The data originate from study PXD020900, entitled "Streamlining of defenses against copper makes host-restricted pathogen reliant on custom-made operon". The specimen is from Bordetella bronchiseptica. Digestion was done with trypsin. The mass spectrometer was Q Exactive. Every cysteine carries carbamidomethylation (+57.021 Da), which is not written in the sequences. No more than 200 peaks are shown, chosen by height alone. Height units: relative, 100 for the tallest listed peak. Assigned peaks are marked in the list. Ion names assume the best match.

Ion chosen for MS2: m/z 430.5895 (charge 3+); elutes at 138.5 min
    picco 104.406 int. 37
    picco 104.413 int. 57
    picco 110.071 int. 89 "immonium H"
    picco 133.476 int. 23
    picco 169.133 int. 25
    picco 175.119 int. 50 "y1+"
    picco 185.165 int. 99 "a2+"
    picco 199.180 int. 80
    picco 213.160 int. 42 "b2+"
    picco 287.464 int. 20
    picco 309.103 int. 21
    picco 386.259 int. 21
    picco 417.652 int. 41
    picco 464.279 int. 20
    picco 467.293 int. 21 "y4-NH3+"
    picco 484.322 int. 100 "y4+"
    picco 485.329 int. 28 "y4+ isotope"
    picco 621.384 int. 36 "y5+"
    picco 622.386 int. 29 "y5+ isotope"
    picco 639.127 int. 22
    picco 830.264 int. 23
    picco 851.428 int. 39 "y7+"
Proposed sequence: VLIIDDHPVLR
Reliability: 0.99
Modifications: none
Formula: C59H100N16O16
Precursor error: -2.8 ppm
Matched intensity: 58%
Cleavages seen: 5 of 10
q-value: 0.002
Protein's organism: Bordetella bronchiseptica
Order not fixed by the main ion series: V1-L2, P8-L10